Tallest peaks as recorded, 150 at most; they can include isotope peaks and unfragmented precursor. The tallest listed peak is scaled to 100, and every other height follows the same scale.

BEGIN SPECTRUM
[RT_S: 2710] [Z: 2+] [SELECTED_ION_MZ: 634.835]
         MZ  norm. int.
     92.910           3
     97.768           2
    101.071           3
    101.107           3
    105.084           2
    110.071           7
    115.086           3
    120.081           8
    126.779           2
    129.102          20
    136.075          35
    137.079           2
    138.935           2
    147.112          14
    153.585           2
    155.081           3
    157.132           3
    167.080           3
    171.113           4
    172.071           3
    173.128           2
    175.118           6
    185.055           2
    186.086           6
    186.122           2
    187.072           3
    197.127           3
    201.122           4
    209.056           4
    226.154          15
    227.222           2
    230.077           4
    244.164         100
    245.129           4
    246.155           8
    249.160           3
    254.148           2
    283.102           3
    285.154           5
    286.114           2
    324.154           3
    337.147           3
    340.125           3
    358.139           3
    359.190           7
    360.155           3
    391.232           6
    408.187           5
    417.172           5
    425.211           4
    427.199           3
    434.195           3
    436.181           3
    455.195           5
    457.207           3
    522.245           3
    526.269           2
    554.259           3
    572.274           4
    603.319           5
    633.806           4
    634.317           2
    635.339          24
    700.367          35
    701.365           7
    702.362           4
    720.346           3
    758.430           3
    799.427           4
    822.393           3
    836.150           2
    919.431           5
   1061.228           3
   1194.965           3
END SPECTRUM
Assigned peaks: 147.112 y1 +K, 603.319 y5, 700.367 y6 +P, 186.086 b2 +AN, 129.102 y1-H2O, 283.102 b3-NH3, 340.125 b4-NH3, 101.107 K immonium, 701.365 y6 isotope, 702.362 y6 2nd isotope
Sequences that fit: {"ANNGLVPPEMVK": "highly likely, 90%"}
Mods: none | Matched intensity: 21%

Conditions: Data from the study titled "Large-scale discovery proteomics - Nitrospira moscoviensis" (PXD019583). Species sampled: Nitrospira moscoviensis. The sample: run type: fraction series; strain: M-1; genome: NZ_CP011801.1; material: cells; medium: NOB mineral salts medium with nitrite; setting: membrane bioreactor, steady state; extract: soluble protein fraction, high pH reversed-phase fractionated; fraction: high pH fraction 3. Enzyme used for proteolysis: trypsin. Instrument used: Q Exactive.